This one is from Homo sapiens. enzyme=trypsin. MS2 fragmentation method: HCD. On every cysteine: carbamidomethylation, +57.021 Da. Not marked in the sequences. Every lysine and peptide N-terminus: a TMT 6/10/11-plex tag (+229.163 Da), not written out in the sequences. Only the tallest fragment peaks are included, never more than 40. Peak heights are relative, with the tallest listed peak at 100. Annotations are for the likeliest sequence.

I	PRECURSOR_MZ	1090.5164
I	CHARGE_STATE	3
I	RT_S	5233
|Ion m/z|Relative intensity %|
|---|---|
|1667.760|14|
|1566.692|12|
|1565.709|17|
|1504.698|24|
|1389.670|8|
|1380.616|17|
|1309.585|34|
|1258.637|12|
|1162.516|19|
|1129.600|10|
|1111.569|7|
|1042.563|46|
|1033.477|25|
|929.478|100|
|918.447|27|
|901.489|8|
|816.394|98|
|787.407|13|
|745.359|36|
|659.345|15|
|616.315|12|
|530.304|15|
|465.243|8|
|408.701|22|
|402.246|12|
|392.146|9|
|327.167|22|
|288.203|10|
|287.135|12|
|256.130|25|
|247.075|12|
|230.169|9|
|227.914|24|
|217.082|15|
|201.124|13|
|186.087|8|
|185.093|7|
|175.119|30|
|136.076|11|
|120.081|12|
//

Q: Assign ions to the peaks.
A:
* 175.119 = y1 +R
* 288.203 = y2 +I
* 402.246 = y3 +N
* 530.304 = y4 +Q
* 659.345 = y5 +E
* 787.407 = y6 +Q
* 918.447 = y7 +M
* 1033.477 = y8 +D
* 1162.516 = y9 +E
* 1309.585 = y10 +F
* 1380.616 = y11 +A
* 1565.709 = y13 +GQ
* 616.315 = b3 +QEE
* 745.359 = b4 +E
* 816.394 = b5 +A
* 929.478 = b6 +L
* 1042.563 = b7 +L
* 1129.600 = b8 +S
* 1258.637 = b9 +E
* 1389.670 = b10 +M
* 1504.698 = b11 +D
* 901.489 = a6
* 186.087 = int(GQ)
* 201.124 = int(LS)
* 217.082 = int(SE)
* 247.075 = int(MD)
* 287.135 = int(TGQ)
* 392.146 = int(FED)
* 120.081 = immonium F
* 230.169 = cleaved tag

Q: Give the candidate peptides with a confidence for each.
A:
- QEEEALLSEMDVTGQAFEDMQEQNIR | fairly high

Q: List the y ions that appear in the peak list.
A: y1, y2, y3, y4, y5, y6, y7, y8, y9, y10, y11 and y13.

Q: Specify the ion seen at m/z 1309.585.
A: The peak at m/z 1309.585 belongs to y10, i.e. the last 10 residues (FEDMQEQNIR), charge 1+.

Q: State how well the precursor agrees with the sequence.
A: The calculated value is m/z 1090.5095, and the resulting error is +6.3 ppm.

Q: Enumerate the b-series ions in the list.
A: b3, b4, b5, b6, b7, b8, b9, b10 and b11.